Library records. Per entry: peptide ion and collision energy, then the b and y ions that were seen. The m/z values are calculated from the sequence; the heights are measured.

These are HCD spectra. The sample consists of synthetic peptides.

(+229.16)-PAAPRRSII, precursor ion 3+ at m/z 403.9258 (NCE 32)
x 132.102; intensity 22.0; assignment y1
x 245.186; intensity 2.0; assignment y2
x 327.223; intensity 2.0; assignment b1
x 361.729; intensity 3.0; assignment b5++
x 371.240; intensity 4.0; assignment y6++
x 398.260; intensity 100.0; assignment b2
x 406.759; intensity 2.0; assignment y7++
x 439.780; intensity 4.0; assignment b6++
x 442.277; intensity 3.0; assignment y8++
x 469.297; intensity 28.0; assignment b3
x 483.296; intensity 8.0; assignment b7++
x 488.319; intensity 6.0; assignment y4
x 539.838; intensity 2.0; assignment b8++
x 741.473; intensity 1.0; assignment y6

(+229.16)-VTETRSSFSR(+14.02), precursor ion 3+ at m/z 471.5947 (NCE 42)
x 189.135; intensity 100.0; assignment y1
x 276.167; intensity 14.0; assignment y2
x 329.239; intensity 33.0; assignment b1
x 377.204; intensity 7.0; assignment y6++
x 408.742; intensity 9.0; assignment b5++
x 423.235; intensity 16.0; assignment y3
x 427.728; intensity 67.0; assignment y7++
x 430.286; intensity 36.0; assignment b2
x 492.249; intensity 7.0; assignment y8++
x 495.775; intensity 9.0; assignment b7++
x 510.267; intensity 27.0; assignment y4
x 542.773; intensity 9.0; assignment y9++
x 559.329; intensity 45.0; assignment b3
x 597.299; intensity 58.0; assignment y5
x 612.825; intensity 6.0; assignment b9++
x 660.377; intensity 9.0; assignment b4

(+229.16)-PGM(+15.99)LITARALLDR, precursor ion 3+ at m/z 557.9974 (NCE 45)
x 175.119; intensity 100.0; assignment y1
x 290.146; intensity 4.0; assignment y2
x 372.230; intensity 2.0; assignment y6++
x 384.244; intensity 16.0; assignment b2
x 403.230; intensity 6.0; assignment y3
x 407.748; intensity 15.0; assignment y7++
x 458.272; intensity 3.0; assignment y8++
x 514.814; intensity 3.0; assignment y9++
x 516.314; intensity 8.0; assignment y4
x 531.280; intensity 13.0; assignment b3
x 543.321; intensity 2.0; assignment b8++
x 571.356; intensity 6.0; assignment y10++
x 587.351; intensity 16.0; assignment y5
x 644.364; intensity 5.0; assignment b4
x 757.448; intensity 2.0; assignment b5

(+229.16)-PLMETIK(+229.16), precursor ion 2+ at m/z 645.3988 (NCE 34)
x 376.276; intensity 100.0; assignment y1
x 440.307; intensity 41.0; assignment b2
x 489.360; intensity 16.0; assignment y2
x 571.348; intensity 26.0; assignment b3
x 590.407; intensity 42.0; assignment y3
x 700.390; intensity 31.0; assignment b4
x 719.450; intensity 34.0; assignment y4
x 801.438; intensity 20.0; assignment b5
x 850.491; intensity 37.0; assignment y5
x 914.522; intensity 22.0; assignment b6
x 963.575; intensity 13.0; assignment y6